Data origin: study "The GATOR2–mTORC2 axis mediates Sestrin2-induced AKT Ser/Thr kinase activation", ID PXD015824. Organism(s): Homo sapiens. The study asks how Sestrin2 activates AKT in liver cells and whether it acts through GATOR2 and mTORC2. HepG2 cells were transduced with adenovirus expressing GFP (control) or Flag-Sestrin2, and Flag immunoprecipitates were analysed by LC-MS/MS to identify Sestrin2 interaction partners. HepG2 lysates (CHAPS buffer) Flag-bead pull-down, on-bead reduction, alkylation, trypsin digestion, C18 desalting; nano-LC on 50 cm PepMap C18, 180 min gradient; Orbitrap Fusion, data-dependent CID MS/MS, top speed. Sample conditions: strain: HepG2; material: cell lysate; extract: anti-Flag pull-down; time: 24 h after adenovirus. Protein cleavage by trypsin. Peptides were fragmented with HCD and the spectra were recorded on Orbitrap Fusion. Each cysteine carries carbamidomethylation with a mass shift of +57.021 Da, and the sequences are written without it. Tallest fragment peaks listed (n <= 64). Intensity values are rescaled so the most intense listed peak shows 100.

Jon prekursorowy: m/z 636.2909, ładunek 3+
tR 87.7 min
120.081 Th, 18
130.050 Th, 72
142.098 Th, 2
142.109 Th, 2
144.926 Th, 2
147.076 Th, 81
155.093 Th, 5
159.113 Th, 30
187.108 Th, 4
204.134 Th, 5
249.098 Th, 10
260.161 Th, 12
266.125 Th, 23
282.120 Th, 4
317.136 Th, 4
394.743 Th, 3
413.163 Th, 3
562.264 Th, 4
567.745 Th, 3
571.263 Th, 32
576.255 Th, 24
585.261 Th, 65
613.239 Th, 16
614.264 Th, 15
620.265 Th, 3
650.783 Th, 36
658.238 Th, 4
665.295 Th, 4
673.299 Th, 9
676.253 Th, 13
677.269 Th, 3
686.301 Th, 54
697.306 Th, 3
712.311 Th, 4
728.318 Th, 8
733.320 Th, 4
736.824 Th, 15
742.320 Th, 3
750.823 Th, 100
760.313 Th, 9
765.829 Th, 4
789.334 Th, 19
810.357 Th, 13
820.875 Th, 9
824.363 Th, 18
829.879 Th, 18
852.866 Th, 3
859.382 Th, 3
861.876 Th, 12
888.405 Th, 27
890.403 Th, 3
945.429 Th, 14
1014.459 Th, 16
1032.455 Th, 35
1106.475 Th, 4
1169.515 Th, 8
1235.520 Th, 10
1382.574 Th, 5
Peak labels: 120.08: imm(F), 130.05: y1-17, 147.08: y1, 249.10: b2-17, 260.16: y2, 266.13: b2, 282.12: internal-GSH, 413.16: internal-GSHM, 576.26: b10-18^2, 585.26: b10^2, 650.78: b11^2, 658.24: b5-18, 676.25: b5, 686.30: b12^2, 750.82: b13^2, 789.33: b6, 824.36: b14^2, 888.41: b7, 945.43: b8, 1032.46: b9, 1169.52: b10
Peptide: HQCSYLVGSHMAEFLQ, 99%
Modified residues: only the fixed ones
Precursor error: +0.4 ppm
Explained intensity: 69%
Backbone bonds with an ion: 12 of 15
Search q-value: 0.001
Species: Homo sapiens
Cleavage: one end was not made by the enzyme